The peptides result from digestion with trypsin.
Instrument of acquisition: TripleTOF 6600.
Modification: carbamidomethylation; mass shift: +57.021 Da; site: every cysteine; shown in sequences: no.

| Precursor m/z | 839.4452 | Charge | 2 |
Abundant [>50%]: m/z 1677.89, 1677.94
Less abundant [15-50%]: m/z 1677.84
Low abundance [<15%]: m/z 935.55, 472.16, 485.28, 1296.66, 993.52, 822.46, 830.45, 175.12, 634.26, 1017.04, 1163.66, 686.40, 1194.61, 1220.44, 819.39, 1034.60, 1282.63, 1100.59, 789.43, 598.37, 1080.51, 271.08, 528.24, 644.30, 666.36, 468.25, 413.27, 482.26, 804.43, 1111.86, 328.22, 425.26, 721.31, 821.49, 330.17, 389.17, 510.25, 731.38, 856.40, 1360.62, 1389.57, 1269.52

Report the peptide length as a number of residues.
Number of residues: 15.

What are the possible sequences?
* GSEIQEVLHSLPNVR, firm, 99%

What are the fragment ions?
175.12 -> y1; 468.25 -> y4-17; 485.28 -> y4; 598.37 -> y5; 644.30 -> b6; 822.46 -> y7; 830.45 -> precursor-18^2; 935.55 -> y8; 993.52 -> b9; 1034.60 -> y9; 1080.51 -> b10; 1163.66 -> y10; 1677.89 -> precursor